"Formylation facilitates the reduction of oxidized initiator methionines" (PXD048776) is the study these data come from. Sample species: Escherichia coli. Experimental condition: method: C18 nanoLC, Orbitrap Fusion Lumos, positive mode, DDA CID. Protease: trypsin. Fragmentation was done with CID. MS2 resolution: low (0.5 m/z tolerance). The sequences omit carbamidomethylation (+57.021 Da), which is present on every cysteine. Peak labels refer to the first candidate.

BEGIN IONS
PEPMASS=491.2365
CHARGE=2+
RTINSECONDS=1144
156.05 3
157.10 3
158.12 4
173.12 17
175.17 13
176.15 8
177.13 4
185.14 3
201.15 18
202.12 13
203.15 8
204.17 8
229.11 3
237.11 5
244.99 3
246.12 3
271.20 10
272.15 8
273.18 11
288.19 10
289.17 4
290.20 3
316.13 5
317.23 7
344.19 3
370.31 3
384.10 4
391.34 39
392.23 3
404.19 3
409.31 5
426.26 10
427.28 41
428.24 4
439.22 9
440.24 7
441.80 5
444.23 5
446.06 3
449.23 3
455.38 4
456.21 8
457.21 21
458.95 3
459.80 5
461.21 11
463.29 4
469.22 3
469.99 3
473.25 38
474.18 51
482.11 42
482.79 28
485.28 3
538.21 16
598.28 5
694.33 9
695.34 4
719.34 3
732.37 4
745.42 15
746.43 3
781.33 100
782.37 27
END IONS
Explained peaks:
175.17 → y1 +R
409.31 → y3 +M(+15.99)S
538.21 → y4 +E
694.33 → y6 +GV
781.33 → y7 +S
391.34 → y7²⁺
201.15 → b2 +TV
288.19 → b3 +S
444.23 → b5 +GV
158.12 → y1-NH3
426.26 → b5-H2O
173.12 → a2
317.23 → a4
482.11 → prec-H2O²⁺
695.34 → y6 13C
782.37 → y7 13C
Match: TVSGVEM(+15.99)SR
Chance of being right: 99%
Lower-ranked matches: n/a
Modified residues: oxidation on M7 | Error: -1.3 ppm | Matched intensity: 45% | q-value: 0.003 | Source protein: Ribosome-binding factor A (rbfA, P0A7G4) | Taxon: Escherichia coli | Order taken from the database: T1-V2, G4-V5, M7-S8